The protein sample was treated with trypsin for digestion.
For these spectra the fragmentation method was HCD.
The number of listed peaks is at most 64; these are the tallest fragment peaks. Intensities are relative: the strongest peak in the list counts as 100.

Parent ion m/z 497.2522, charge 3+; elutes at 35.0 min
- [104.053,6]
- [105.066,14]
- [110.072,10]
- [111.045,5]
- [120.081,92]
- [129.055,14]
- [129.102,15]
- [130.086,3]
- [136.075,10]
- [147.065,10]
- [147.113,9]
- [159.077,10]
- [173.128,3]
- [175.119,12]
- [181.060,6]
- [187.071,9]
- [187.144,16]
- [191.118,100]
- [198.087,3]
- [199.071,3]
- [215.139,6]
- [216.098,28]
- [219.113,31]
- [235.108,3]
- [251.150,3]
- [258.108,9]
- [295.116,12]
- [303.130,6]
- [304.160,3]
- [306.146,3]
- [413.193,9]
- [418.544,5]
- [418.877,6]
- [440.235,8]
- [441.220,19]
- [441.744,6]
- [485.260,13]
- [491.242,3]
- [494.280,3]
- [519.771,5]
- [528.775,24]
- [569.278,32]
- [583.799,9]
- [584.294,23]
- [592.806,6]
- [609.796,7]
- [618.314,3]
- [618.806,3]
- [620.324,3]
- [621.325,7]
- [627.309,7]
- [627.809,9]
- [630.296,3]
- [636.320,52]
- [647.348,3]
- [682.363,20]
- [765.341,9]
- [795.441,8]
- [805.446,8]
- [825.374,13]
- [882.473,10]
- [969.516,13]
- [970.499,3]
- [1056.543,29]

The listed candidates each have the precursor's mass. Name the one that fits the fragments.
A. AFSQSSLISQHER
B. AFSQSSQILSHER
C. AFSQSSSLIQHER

AFSQSSSLIQHER, listed as C. Ion matches (b and y): 14 for A, 13 for B and 16 for C.

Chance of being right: 98%
Ions assigned:
110.072 H immonium
120.081 F immonium
175.119 y1
191.118 a2
198.087 int(SQ-H2O)
216.098 int(SQ)
219.113 b2
235.108 int(FS)
303.130 int(SQS)
304.160 y2
306.146 b3
441.220 y3
441.744 y7^2
485.260 y8^2
491.242 precursor-H2O^3
519.771 y9-H2O^2
528.775 y9^2
569.278 y4
583.799 y10-H2O^2
584.294 y10-NH3^2
592.806 y10^2
627.309 y11-H2O^2
627.809 y11-NH3^2
636.320 y11^2
682.363 y5
795.441 y6
882.473 y7
969.516 y8
1056.543 y9